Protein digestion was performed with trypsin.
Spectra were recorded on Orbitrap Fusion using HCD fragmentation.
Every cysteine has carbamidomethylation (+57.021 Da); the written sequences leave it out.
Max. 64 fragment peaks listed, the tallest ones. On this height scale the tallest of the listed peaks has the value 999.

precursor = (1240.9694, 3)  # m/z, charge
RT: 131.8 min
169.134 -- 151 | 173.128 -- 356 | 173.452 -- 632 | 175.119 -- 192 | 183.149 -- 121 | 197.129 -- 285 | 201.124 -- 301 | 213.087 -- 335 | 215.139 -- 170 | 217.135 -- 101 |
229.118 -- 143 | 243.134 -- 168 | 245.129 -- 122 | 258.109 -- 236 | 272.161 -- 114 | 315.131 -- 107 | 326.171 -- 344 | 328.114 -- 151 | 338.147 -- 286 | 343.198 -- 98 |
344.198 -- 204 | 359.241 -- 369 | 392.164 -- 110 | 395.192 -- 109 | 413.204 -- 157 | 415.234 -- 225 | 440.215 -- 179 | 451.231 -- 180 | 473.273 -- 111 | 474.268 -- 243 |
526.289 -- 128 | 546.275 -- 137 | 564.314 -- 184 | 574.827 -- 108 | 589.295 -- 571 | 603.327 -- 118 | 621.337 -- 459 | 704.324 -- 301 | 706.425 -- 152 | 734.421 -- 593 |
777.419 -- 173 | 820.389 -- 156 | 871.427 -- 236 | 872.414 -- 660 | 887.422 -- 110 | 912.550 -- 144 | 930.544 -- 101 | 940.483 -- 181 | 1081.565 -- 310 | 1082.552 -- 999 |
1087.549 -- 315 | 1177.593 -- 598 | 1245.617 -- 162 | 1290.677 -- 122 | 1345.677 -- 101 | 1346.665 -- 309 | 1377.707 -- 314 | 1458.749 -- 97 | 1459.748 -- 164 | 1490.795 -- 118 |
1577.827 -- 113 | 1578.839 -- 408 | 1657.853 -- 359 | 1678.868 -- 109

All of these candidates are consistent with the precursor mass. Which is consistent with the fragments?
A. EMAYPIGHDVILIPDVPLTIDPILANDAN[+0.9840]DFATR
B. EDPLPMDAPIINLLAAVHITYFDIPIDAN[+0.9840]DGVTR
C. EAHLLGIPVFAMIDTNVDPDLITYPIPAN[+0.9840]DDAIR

C, which is EAHLLGIPVFAMIDTNVDPDLITYPIPAN[+0.9840]DDAIR. b and y ion matches: 1 for A, 1 for B and 17 for C.

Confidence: high
Ions assigned: 175.119 (y1), 359.241 (y3), 474.268 (y4), 589.295 (y5), 704.324 (y6), 872.414 (y8), 1082.552 (y10), 1245.617 (y11), 1346.665 (y12), 1459.748 (y13), 338.147 (b3), 451.231 (b4), 564.314 (b5), 621.337 (b6), 734.421 (b7), 930.544 (b9), 574.827 (b11^2), 603.327 (b6-H2O), 706.425 (a7), 326.171 (PDL internal), 328.114 (DPD internal), 344.198 (PVF internal), 415.234 (PVFA internal), 546.275 (PVFAM internal)